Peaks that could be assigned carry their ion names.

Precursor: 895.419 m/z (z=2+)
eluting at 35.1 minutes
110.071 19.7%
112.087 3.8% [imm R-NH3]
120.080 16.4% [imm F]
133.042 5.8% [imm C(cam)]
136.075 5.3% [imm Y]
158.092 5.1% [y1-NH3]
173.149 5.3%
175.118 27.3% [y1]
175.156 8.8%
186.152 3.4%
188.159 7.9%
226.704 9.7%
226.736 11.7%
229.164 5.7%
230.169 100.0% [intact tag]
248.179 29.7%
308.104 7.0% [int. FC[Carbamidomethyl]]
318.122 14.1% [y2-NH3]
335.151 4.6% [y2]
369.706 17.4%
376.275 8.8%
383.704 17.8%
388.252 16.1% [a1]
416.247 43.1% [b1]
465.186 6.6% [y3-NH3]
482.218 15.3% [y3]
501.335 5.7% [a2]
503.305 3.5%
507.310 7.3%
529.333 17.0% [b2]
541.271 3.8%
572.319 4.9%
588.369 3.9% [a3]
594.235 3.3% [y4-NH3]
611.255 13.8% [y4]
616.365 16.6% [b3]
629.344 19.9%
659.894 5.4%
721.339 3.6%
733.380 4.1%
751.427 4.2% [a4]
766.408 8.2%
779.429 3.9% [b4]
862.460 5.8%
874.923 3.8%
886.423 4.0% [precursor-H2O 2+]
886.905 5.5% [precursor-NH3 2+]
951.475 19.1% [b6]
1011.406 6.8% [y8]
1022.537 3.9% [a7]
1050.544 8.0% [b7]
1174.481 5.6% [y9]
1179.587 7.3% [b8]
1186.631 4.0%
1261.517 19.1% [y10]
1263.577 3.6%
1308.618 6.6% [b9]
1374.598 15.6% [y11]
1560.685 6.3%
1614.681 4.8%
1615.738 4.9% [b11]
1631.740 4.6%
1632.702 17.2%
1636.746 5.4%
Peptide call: [TMT6plex]-WLSYDGVEEFC[Carbamidomethyl]R
Match confidence: high
Modified residues: a TMT 6/10/11-plex tag on the N-terminus and carbamidomethylation on C11
Formula: C78[13C]4H117N18[15N]O24S
Taxon: Arabidopsis thaliana
Residues whose order the peaks leave open: D5-G6

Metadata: The sample material stems from Arabidopsis thaliana. Proteolysis was carried out with trypsin. How were the spectra acquired? On Q Exactive, using HCD.